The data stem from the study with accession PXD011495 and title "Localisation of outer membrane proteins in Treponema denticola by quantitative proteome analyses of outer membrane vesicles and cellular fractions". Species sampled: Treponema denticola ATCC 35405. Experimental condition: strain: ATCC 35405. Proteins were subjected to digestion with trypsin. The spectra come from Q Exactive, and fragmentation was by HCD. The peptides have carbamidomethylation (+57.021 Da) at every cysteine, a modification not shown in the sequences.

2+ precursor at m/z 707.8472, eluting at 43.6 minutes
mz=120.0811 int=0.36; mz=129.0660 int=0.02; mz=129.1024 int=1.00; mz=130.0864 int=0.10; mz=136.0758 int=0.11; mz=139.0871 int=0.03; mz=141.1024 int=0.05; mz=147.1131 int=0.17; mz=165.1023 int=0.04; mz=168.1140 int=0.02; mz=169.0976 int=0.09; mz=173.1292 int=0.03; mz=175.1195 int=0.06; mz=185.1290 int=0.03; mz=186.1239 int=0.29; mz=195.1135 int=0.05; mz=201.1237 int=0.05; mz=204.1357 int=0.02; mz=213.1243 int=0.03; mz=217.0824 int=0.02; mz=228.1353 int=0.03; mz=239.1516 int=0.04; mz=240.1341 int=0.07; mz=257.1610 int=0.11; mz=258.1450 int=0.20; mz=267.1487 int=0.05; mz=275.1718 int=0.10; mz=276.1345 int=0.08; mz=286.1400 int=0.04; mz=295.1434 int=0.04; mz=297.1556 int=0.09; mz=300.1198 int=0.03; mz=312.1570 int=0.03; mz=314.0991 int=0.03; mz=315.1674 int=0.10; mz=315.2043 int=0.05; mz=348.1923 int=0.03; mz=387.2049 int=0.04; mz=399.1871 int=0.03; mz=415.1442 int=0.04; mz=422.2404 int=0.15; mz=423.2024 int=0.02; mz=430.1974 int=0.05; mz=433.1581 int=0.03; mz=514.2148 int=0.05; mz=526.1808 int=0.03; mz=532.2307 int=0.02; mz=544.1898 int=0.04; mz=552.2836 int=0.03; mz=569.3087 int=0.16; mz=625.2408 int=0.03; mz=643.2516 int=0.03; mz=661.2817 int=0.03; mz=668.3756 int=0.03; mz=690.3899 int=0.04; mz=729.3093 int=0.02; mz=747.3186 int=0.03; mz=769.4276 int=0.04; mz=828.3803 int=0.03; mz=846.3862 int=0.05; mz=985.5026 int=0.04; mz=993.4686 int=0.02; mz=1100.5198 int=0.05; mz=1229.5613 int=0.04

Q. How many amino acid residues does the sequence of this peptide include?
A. Its length is 12 residues.

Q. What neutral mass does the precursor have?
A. Computed: 1413.680 Da. Method: (m/z − 1.00728) × 2.

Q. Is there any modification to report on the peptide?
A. No modifications to list.

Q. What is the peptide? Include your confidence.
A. GKEDSETVFFQK [secure]

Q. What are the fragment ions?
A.
- y1, 147.1131
- y2, 275.1718
- y3, 422.2404
- y4, 569.3087
- y5, 668.3756
- y6, 769.4276
- y8, 985.5026
- y9, 1100.5198
- y10, 1229.5613
- b2, 186.1239
- b3, 315.1674
- b4, 430.1974
- b7, 747.3186
- b8, 846.3862
- y1-H2O, 129.1024
- y1-NH3, 130.0864
- y2-H2O, 257.1610
- y2-NH3, 258.1450
- y4-NH3, 552.2836
- b2-H2O, 168.1140
- b2-NH3, 169.0976
- b3-H2O, 297.1556
- b7-H2O, 729.3093
- b8-H2O, 828.3803
- int TV-CO, 173.1292
- int TV, 201.1237
- int SE, 217.0824
- int FF-CO, 267.1487
- int FQ, 276.1345
- int FF, 295.1434
- int TVF, 348.1923
- int FFQ, 423.2024
- int DSET, 433.1581
- imm F, 120.0811

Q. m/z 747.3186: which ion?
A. mz=747.3186; ion=b7; description=the first 7 residues (GKEDSET), charge 1+

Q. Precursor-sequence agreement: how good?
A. The theoretical value, m/z 707.8461, yields a relative error of +1.6 ppm.

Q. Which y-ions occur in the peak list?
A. y1, y2, y3, y4, y5, y6, y8, y9 and y10.

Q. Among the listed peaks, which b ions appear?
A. b2, b3, b4, b7 and b8.